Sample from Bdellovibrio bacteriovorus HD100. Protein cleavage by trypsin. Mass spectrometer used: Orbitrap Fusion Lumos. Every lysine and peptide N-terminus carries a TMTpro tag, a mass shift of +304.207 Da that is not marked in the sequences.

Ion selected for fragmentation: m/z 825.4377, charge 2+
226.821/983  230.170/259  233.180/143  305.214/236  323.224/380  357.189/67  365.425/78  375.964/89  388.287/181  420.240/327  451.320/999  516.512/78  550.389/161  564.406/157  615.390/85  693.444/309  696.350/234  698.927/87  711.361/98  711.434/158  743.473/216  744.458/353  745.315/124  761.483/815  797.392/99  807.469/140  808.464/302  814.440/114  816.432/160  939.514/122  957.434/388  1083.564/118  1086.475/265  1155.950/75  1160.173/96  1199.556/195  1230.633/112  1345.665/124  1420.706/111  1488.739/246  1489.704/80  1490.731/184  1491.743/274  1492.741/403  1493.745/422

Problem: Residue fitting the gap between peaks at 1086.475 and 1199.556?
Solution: The distance between the peaks is 113.081, which fits the residue mass of leucine or isoleucine (L/I), 113.084.

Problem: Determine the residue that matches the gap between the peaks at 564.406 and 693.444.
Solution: The observed gap, 129.038, agrees with the residue mass of glutamate (E), 129.043.

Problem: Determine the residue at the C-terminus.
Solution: Lysine (K)

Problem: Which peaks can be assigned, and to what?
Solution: 305.214 -> intact tag | 420.240 -> b1 | 451.320 -> y1 | 564.406 -> y2 | 693.444 -> y3 | 711.361 -> b4 | 808.464 -> y4 | 816.432 -> precursor-H2O++ | 939.514 -> y5 | 957.434 -> b6 | 1083.564 -> y7 | 1086.475 -> b7 | 1199.556 -> b8 | 1230.633 -> y8

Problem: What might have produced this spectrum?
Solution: DFGSMDELK
Confidence: almost certain, 99%

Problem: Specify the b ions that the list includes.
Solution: b1, b4, b6, b7 and b8.

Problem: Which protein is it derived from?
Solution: Superoxide dismutase (sodB, Q6MHD3), residues 101 to 109.